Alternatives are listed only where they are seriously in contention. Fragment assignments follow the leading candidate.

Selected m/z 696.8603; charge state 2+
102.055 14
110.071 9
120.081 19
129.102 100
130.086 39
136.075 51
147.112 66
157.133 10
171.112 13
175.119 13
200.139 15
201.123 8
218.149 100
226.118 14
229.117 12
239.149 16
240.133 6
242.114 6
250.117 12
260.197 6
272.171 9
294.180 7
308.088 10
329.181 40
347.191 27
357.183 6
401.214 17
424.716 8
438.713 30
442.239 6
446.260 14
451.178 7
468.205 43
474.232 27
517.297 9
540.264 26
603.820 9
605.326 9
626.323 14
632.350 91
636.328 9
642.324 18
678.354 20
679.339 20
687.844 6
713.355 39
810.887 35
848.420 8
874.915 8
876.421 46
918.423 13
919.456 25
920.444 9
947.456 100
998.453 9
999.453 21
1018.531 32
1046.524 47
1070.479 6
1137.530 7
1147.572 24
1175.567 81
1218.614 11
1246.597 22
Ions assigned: {"immonium E": 102.055, "y1-H2O+": 129.102, "y1-NH3+": 130.086, "immonium Y": 136.075, "y1+": 147.112, "internal-AV": 171.112, "y2-H2O+": 200.139, "y2-NH3+": 201.123, "y2+": 218.149, "internal-VE": 229.117, "b2-NH3+": 239.149, "y3-H2O+": 329.181, "y3+": 347.191, "b7++": 357.183, "b8++": 438.713, "b4+": 442.239, "y4+": 446.260, "b9++": 474.232, "y5+": 517.297, "b6+": 642.324, "b7+": 713.355, "a8+": 848.420, "b8+": 876.421, "a9+": 919.456, "b9+": 947.456, "a10+": 1018.531, "b10+": 1046.524, "y11+": 1137.530, "a11+": 1147.572, "b11+": 1175.567, "a12+": 1218.614, "b12+": 1246.597}
Putative peptide: VRGEAEAYAVEAK
Certainty: confident
Chemical formula: C60H97N17O21 | Calculated mass: 1391.7045 Da | Mass error: +1.1 ppm | Backbone bonds with an ion: 9 of 12 | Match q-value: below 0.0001 | Protein: Flotillin (flot1a, Q7ZZ76) | Location: 318-330 | Species: Danio rerio | Precursor neutral mass: 1391.706 Da | Order not shown by the fragments: V1-R2, G3-E4, A5-E6

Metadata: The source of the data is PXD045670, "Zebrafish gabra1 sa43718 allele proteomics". Organism(s): Danio rerio. Recorded for this sample: material: whole brain homogenate. Digest: trypsin. The peptides were measured on Q Exactive.